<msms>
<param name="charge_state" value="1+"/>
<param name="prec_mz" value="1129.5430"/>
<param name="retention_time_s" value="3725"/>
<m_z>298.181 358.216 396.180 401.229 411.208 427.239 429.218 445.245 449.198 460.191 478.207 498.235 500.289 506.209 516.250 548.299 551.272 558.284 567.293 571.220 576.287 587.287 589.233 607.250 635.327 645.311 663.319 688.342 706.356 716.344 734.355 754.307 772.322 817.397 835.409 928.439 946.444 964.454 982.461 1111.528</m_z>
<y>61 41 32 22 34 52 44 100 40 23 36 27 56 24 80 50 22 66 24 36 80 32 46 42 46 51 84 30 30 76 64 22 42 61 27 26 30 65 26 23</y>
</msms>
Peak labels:
396.180: y3 +TEF
772.322: y7
982.461: y9 +PI
358.216: b3 +FPI
445.245: b4 +S
576.287: b5 +M
663.319: b6 +S
734.355: b7 +A
835.409: b8 +T
964.454: b9 +E
754.307: y7-H2O
558.284: b5-H2O
645.311: b6-H2O
716.344: b7-H2O
817.397: b8-H2O
946.444: b9-H2O
548.299: a5
635.327: a6
706.356: a7
1111.528: parent-H2O
298.181: PIS internal
429.218: PISM internal
516.250: PISMS internal
587.287: PISMSA internal
Peptide matches: {"FPISMSATEF": "high, 99%"}
Mass error: +17.3 ppm
Matched intensity: 70%
Bond coverage: 8 of 9
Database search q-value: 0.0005
Protein match: Cytochrome P450 1A1 (CYP1A1, P04798)
Protein positions: 3-12
Taxon: Homo sapiens
Precursor neutral mass: 1128.536 Da

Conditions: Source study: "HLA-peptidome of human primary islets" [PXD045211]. The biological material was derived from Homo sapiens. The spectra come from peptides that were not subjected to protease digestion. Recorded on timsTOF SCP.